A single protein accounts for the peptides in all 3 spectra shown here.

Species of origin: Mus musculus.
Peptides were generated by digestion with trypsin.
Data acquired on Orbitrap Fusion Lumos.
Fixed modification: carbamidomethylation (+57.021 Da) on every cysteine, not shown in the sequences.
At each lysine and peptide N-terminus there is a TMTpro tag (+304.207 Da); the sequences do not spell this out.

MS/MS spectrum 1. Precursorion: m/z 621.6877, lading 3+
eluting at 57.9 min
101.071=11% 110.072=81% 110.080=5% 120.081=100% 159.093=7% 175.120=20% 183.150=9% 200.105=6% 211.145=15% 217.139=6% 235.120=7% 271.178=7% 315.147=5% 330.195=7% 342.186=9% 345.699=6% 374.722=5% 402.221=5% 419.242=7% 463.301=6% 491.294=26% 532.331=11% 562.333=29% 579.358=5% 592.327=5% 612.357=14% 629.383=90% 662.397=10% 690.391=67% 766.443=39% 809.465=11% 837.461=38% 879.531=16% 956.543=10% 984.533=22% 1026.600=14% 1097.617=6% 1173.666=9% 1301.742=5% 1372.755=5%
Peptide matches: {"WAQFFIHPLMIR": "99%"}
Peak assignments: 175.120 (y1) | 419.242 (y3) | 532.331 (y4) | 629.383 (y5) | 766.443 (y6) | 879.531 (y7) | 1026.600 (y8) | 1173.666 (y9) | 1301.742 (y10) | 1372.755 (y11) | 491.294 (b1) | 562.333 (b2) | 690.391 (b3) | 837.461 (b4) | 984.533 (b5) | 1097.617 (b6) | 271.178 (y2-NH3) | 402.221 (y3-NH3) | 612.357 (y5-NH3) | 463.301 (a1) | 662.397 (a3) | 809.465 (a4) | 956.543 (a5) | 183.150 (internal PL-CO) | 200.105 (internal AQ) | 211.145 (internal PL) | 235.120 (internal HP) | 342.186 (internal PLM) | 101.071 (Imm-Q) | 110.072 (Imm-H) | 120.081 (Imm-F) | 159.093 (Imm-W)

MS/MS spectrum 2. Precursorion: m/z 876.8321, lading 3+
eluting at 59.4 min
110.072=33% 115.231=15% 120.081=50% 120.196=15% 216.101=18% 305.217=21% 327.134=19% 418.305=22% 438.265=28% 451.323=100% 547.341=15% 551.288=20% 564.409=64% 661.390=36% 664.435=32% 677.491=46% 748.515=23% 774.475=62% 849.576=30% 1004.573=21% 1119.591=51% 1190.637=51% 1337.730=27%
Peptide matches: {"IENLTEDAFNTQVTALIK": "99%"}
Peak assignments: 451.323 (y1) | 564.409 (y2) | 677.491 (y3) | 748.515 (y4) | 849.576 (y5) | 418.305 (b1) | 547.341 (b2) | 661.390 (b3) | 774.475 (b4) | 1004.573 (b6) | 1119.591 (b7) | 1190.637 (b8) | 216.101 (internal NT) | 120.081 (Imm-F) | 305.217 (tag ion)

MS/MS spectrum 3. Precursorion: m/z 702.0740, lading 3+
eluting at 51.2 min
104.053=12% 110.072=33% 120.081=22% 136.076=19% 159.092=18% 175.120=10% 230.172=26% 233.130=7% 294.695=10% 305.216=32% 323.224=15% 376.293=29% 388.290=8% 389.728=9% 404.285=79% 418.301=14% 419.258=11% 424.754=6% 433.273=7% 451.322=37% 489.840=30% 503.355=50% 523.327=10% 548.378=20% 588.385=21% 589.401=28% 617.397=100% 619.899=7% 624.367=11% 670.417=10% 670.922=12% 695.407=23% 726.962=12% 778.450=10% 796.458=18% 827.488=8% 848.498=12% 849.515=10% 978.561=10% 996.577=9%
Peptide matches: {"AFTATLSLFPYHK": "90%"}
Peak assignments: 451.322 (y1) | 588.385 (y2) | 294.695 (y2++) | 848.498 (y4) | 424.754 (y4++) | 523.327 (b2) | 624.367 (b3) | 695.407 (b4) | 796.458 (b5) | 996.577 (b7) | 778.450 (b5-H2O) | 978.561 (b7-H2O) | 110.072 (Imm-H) | 120.081 (Imm-F) | 136.076 (Imm-Y) | 305.216 (tag ion)

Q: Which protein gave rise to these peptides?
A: Nardilysin (Nrdc, Q8BHG1).

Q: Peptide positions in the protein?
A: WAQFFIHPLMIR (301-312), IENLTEDAFNTQVTALIK (1017-1034), AFTATLSLFPYHK (1146-1158).

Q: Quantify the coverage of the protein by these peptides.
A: Coverage = 43/1161 residues = 4%.